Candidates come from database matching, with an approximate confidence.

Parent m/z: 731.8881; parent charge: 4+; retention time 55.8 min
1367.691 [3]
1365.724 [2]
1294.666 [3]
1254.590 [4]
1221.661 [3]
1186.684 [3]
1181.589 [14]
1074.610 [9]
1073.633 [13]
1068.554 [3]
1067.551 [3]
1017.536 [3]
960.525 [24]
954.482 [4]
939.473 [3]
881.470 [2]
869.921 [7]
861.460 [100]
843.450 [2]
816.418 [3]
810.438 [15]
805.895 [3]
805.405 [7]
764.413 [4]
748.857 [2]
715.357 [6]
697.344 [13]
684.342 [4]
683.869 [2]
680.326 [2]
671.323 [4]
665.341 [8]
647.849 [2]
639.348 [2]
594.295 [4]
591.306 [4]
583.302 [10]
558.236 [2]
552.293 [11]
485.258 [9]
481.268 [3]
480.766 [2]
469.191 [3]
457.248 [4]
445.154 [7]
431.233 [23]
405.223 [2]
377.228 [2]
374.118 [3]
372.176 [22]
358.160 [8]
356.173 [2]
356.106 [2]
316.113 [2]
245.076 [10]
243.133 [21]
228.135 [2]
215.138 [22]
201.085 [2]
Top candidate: IEEIPKDELNIAEDELLVPVAHFYK [0.99]
Chemical formula: C135H210N30O42
Monoisotopic mass: 2923.5219 Da
Error: +0.5 ppm
Matched intensity: 78%
Protein match: Ubiquitin carboxyl-terminal hydrolase 7 (NEZAVI_LOCUS86, A0A9P0GUK6)
Protein positions: 997-1021
Protein's organism: Nezara viridula
Observed mass: 2923.523 Da
Interpreted peaks:
m/z 457.248: y3
m/z 594.295: y4
m/z 665.341: y5
m/z 764.413: y6
m/z 861.460: y7
m/z 431.233: y7^2+
m/z 960.525: y8
m/z 480.766: y8^2+
m/z 1073.633: y9
m/z 1186.684: y10
m/z 243.133: b2
m/z 372.176: b3
m/z 485.258: b4
m/z 954.482: b8
m/z 1067.551: b9
m/z 1181.589: b10
m/z 591.306: b10^2+
m/z 1294.666: b11
m/z 647.849: b11^2+
m/z 1365.724: b12
m/z 805.405: b14^2+
m/z 869.921: b15^2+
m/z 215.138: a2
m/z 201.085: int AE
m/z 228.135: int LN
m/z 245.076: int DE
m/z 316.113: int AED
m/z 356.106: int EDE-18
m/z 356.173: int AHF
m/z 358.160: int DEL
m/z 374.118: int EDE
m/z 405.223: int PVAH
m/z 445.154: int AEDE
m/z 552.293: int PVAHF
m/z 715.357: int PVAHFY
m/z 1068.554: b9 isotope

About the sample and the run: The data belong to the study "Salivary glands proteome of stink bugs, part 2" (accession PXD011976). The origin of the sample is Nezara viridula. The sample: material: salivary glands; sex and stage: mature female; extract: soluble protein extract, trypsin digest. Proteolysis was carried out with trypsin. Instrument used: Q Exactive Plus.